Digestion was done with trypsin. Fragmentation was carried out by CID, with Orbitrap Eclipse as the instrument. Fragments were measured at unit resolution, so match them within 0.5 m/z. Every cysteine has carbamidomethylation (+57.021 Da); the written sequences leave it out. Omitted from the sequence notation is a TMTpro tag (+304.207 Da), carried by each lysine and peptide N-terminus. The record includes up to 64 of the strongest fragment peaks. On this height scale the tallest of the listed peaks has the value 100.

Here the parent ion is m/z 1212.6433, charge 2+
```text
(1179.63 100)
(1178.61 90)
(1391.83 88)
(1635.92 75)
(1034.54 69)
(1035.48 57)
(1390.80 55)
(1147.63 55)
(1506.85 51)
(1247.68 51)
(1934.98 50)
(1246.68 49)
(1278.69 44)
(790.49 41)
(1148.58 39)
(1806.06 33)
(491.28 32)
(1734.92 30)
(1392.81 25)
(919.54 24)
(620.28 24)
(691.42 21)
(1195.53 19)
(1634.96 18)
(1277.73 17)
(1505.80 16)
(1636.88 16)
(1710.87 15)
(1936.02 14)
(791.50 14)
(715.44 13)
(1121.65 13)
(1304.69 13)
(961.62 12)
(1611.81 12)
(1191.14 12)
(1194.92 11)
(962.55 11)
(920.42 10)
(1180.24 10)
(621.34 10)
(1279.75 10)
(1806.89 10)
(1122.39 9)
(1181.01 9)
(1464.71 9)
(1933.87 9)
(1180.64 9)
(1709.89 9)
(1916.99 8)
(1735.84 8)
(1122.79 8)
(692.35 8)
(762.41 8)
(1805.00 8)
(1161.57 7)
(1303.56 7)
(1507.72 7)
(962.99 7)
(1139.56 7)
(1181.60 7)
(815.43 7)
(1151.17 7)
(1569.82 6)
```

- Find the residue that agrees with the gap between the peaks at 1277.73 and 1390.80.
  Gap 113.07: leucine or isoleucine (L/I), residue mass 113.08.

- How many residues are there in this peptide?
  19 residues in total.

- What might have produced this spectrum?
  ADEAVEDLVGCFVNTLVLR [near certain]

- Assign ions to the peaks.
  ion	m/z
b2	491.28
b3	620.28
b3 isotope	621.34
b4	691.42
b4 isotope	692.35
y6	715.44
a5	762.41
b5	790.49
b5 isotope	791.50
b6	919.54
b6 isotope	920.42
y8	961.62
b7	1034.54
b7 isotope	1035.48
y9	1121.65
b8	1147.63
b8 isotope	1148.58
y10-NH3	1161.57
y10	1178.61
b9	1246.68
y11	1277.73
b10	1303.56
y12	1390.80
y13	1505.80
y14	1634.96
b13	1709.89
y16	1805.00
y17-NH3	1916.99

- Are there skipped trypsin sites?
  None were missed.

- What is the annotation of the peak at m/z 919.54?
  At m/z 919.54 the ion is b6, which denotes the first 6 residues (ADEAVE), charge 1+.

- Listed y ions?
  y6, y8, y9, y10, y11, y12, y13, y14 and y16.

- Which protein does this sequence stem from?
  Siderophore biosynthesis non-ribosomal peptide synthetase modules, Bacillibactin synthetase component F (KY5_0657c, A0A291Q2F5), residues 2397 to 2415.